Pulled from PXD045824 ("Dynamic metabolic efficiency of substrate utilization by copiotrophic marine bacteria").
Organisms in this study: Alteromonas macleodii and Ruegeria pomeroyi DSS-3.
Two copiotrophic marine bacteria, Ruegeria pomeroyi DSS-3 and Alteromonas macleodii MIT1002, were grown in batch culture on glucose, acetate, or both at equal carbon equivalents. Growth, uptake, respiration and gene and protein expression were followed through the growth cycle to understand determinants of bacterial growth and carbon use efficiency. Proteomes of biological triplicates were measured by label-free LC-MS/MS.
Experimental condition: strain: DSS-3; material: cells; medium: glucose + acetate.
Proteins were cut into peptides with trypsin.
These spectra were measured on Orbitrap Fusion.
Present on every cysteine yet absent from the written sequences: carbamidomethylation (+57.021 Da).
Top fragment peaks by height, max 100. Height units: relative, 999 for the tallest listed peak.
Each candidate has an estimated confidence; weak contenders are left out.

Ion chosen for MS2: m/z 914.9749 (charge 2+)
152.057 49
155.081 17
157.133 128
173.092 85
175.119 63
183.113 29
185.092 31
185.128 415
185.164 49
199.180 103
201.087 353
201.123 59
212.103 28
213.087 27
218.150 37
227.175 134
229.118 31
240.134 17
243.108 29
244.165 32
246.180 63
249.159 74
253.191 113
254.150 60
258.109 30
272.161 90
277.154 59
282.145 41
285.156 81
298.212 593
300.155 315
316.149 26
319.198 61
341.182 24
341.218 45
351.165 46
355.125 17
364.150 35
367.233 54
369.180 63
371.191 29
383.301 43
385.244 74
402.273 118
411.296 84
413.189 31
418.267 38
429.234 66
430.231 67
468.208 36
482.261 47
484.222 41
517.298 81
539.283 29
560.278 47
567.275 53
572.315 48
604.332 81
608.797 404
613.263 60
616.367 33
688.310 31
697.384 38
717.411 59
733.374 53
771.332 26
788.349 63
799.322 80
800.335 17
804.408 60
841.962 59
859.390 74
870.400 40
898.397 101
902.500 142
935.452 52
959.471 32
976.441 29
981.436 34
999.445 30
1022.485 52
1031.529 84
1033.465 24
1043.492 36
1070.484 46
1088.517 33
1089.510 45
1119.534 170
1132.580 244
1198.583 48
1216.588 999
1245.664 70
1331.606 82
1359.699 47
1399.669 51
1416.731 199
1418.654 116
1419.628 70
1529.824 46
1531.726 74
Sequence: ALILSDPPSMAEGEVTAK (prob. 0.99)
Mods: none
Molecular formula: C79H133N19O28S
Theoretical neutral mass: 1827.9288 Da
Error: +3.5 ppm
Backbone bonds with an ion: 14 of 17
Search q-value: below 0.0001
Protein match: Feruloyl-CoA synthetase (fcs, Q5LM68)
Protein positions: 520-537
Protein's organism: Ruegeria pomeroyi
Measured neutral mass: 1827.935 Da
Order taken from the database: A1-L2, G13-E14, A17-K18
Peak assignments: 155.081 [internal TA-H2O]; 157.133 [a2]; 173.092 [internal TA]; 185.092 [internal PS]; 185.128 [b2]; 199.180 [internal LI-CO]; 201.123 [y2-NH3]; 213.087 [internal DP]; 218.150 [y2]; 227.175 [internal LI]; 229.118 [internal EV]; 254.150 [internal VTA-H2O]; 258.109 [internal AEG]; 272.161 [internal VTA]; 282.145 [internal PPS]; 298.212 [b3]; 316.149 [internal LSD]; 319.198 [y3]; 383.301 [a4]; 411.296 [b4]; 413.189 [internal PPSM]; 418.267 [y4]; 429.234 [internal ILSD]; 484.222 [internal PPSMA]; 560.278 [y11++]; 604.332 [y6]; 608.797 [y12++]; 613.263 [internal PPSMAE]; 733.374 [y7]; 804.408 [y8]; 935.452 [y9]; 1022.485 [y10]; 1119.534 [y11]; 1198.583 [y12-H2O]; 1216.588 [y12]; 1331.606 [y13]; 1418.654 [y14]; 1531.726 [y15]
Probably co-isolated: AEVIGNLTEGQTVDGVVK/2 at m/z 914.99, with 201.087 [b2]; 246.180 [y2]; 300.155 [b3]; 402.273 [y4]; 517.298 [y5]; 616.367 [y6]; 697.384 [b7]; 717.411 [y7]; 902.500 [y9]; 1031.529 [y10]; 1132.580 [y11]; 1245.664 [y12]; 1416.731 [y14]; 1529.824 [y15]